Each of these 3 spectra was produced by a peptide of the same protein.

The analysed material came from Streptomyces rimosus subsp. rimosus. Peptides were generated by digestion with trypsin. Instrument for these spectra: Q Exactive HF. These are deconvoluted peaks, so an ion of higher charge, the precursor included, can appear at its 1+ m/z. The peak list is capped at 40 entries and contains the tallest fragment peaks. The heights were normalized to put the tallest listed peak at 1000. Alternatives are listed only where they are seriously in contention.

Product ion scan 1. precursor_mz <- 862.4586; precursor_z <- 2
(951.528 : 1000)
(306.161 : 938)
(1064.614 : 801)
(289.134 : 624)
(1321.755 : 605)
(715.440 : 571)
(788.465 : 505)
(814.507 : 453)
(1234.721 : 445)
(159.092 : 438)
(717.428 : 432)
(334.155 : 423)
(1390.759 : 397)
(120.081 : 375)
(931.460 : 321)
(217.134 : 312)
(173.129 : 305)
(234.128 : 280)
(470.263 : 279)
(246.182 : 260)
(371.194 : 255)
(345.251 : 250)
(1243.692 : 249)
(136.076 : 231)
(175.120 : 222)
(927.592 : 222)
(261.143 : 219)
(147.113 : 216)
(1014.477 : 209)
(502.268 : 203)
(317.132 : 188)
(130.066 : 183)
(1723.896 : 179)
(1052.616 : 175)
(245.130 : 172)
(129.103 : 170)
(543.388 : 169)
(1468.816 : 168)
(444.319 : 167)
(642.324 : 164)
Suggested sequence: WFFDNSLVGDVVVVK
Certainty: firm
Other candidates: nothing close
Identified fragments: 306.161 -> a2, 715.440 -> y7, 814.507 -> y8, 159.092 -> immonium W, 334.155 -> b2, 1390.759 -> y13, 120.081 -> immonium F, 246.182 -> y2, 371.194 -> internal VGDV, 345.251 -> y3, 1243.692 -> y12, 927.592 -> y9, 147.113 -> y1, 129.103 -> y1-18, 543.388 -> y5, 444.319 -> y4

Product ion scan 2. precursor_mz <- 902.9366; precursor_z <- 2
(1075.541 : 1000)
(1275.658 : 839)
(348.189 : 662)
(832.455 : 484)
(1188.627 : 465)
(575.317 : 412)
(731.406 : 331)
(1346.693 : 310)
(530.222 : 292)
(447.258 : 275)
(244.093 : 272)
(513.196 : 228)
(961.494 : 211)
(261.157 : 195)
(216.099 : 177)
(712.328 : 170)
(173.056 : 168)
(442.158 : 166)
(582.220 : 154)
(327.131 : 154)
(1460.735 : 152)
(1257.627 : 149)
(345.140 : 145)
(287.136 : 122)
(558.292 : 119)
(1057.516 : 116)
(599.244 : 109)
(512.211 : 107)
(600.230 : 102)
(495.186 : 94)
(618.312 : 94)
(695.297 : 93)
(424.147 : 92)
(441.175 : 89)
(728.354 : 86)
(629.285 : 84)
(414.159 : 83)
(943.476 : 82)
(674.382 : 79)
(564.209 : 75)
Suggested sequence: DGATNASINETGVQVSGGK
Certainty: firm
Other candidates: nothing close
Identified fragments: 1075.541 -> y11, 1275.658 -> y13, 348.189 -> y4, 832.455 -> y9, 1188.627 -> y12, 575.317 -> y6, 731.406 -> y8, 1346.693 -> y14, 530.222 -> b6, 447.258 -> y5, 244.093 -> b3, 513.196 -> b6-17, 961.494 -> y10, 261.157 -> y3, 216.099 -> a3, 712.328 -> b8-18, 173.056 -> b2, 442.158 -> b5-17, 327.131 -> b4-18, 1460.735 -> y15, 345.140 -> b4, 287.136 -> internal ATN, 558.292 -> y6-17, 599.244 -> b7-18, 512.211 -> b6-18, 600.230 -> b7-17, 441.175 -> b5-18, 674.382 -> y7

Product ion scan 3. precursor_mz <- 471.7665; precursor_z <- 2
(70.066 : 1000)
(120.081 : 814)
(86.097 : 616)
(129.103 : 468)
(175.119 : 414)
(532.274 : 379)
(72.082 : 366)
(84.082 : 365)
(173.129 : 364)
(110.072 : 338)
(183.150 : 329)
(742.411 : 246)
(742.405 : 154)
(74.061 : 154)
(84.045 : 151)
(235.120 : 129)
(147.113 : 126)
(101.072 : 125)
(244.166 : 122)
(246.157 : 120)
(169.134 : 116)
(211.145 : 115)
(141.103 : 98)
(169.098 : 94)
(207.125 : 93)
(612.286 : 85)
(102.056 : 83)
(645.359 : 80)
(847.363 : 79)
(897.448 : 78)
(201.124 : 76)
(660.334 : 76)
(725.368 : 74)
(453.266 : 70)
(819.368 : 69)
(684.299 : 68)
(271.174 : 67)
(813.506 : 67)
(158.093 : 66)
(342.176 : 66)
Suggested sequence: SIPISGGSPK
Certainty: firm
Other candidates: nothing close
Identified fragments: 70.066 -> immonium P, 86.097 -> immonium L/I, 129.103 -> y1-18, 532.274 -> y6, 84.082 -> immonium K-17, 173.129 -> a2, 742.411 -> y8, 147.113 -> y1, 244.166 -> y2, 645.359 -> y7, 201.124 -> b2

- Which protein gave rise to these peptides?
  L,D-transpeptidase LppS (lppS6, A0ABY3Z6Q7).

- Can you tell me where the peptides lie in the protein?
  DGATNASINETGVQVSGGK (73-91), SIPISGGSPK (281-290), WFFDNSLVGDVVVVK (375-389).

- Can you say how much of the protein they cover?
  44 of 418 residues (11%).